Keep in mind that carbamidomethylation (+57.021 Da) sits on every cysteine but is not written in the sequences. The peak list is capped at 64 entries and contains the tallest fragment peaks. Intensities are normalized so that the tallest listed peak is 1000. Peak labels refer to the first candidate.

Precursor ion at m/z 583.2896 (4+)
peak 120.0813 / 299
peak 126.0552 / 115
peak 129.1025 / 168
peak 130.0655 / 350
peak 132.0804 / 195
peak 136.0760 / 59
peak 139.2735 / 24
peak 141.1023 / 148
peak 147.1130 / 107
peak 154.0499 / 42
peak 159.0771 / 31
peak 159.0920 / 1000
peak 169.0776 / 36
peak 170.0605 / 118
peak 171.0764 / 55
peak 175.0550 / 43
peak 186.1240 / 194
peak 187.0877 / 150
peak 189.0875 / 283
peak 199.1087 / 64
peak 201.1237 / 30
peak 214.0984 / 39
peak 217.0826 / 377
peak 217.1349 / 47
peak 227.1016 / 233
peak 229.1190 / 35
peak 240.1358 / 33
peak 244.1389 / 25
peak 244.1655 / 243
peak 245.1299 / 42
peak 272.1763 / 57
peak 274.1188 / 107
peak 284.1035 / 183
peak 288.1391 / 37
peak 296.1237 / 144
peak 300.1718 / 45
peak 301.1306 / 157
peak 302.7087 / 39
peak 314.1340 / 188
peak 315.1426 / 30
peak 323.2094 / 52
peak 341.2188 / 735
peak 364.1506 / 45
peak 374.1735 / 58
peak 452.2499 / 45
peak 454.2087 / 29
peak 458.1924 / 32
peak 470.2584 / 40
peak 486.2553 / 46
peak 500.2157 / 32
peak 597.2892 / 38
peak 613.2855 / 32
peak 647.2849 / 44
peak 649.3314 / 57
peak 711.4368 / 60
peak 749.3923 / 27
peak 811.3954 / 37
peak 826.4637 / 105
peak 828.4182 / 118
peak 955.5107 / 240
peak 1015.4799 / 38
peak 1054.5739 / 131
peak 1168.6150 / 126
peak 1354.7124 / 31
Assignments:
y1 +K	147.1130
y2 +P	244.1655
y3 +P	341.2188
y4 +E	470.2584
y6 +LK	711.4368
y7 +D	826.4637
y8 +E	955.5107
y9 +V	1054.5739
y10 +N	1168.6150
y11 +W	1354.7124
b2 +SE	217.0826
b3 +F	364.1506
y1-H2O	129.1025
y3-H2O	323.2094
y4-H2O	452.2499
a2	189.0875
int PE-CO	199.1087
int VE-CO	201.1237
int FP-CO	217.1349
int PE	227.1016
int VE	229.1190
int FP	245.1299
int WL-CO	272.1763
int SW	274.1188
int PES-H2O	296.1237
int WL	300.1718
int WN	301.1306
int PES	314.1340
int EFP	374.1735
int EDLK	486.2553
int PESW	500.2157
immonium F	120.0813
immonium W	159.0920
Sequence: SEFPESWLWNVEDLKEPPK
How sure: 99%
Mods: none | Error: +1.1 ppm | Matched intensity: 69% | Backbone bonds with an ion: 12 of 18 | Protein: Complement C3 (C3, P01024) | Protein positions: 765-783 | Observed mass: 2329.129 Da | Residues whose order the peaks leave open: S1-E2, P4-L8, L14-K15

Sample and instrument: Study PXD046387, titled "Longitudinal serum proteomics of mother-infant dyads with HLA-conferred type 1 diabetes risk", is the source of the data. Sample from Homo sapiens. The sample: material: serum; clinical group: HLA-conferred type 1 diabetes risk. enzyme=trypsin. Run on Q Exactive HF, fragmented with HCD.